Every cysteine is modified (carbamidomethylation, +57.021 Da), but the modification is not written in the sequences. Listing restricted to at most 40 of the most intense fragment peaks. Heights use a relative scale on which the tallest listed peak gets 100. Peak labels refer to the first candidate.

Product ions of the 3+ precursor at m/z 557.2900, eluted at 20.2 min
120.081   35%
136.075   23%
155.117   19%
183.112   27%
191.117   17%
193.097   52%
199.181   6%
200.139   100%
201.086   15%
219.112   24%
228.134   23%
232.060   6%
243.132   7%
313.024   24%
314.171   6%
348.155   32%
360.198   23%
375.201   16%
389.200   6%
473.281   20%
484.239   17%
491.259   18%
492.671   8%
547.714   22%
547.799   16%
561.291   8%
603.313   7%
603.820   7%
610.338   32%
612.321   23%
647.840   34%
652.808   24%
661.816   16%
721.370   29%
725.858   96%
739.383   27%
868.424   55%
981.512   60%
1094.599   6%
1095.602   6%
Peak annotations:
360.198: y3
473.281: y4
610.338: y5
739.383: y6
868.424: y7
981.512: y8
491.259: y8++
1094.599: y9
547.799: y9++
612.321: y10++
647.840: y11++
721.370: y12++
228.134: b2
375.201: b3
603.313: y10-H2O++
200.139: a2
191.117: FA-CO internal
201.086: AE internal
219.112: FA internal
243.132: EI internal
314.171: AEI internal
348.155: FAE internal
120.081: immonium F
603.820: y10-H2O++ M+1
1095.602: y9 M+1
Candidate: NLFAEIIEEHLANR selected as M+1 [70%]; N(deam)LFAEIIEEHLANR [15%]
A deamidated peptide is hard to tell from a heavier isotope of the unmodified one.
Protein: Histone PARylation factor 1 (HPF1, Q9NWY4)

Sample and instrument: Material from Homo sapiens was analysed. The digesting enzyme was trypsin. Which fragmentation method? HCD.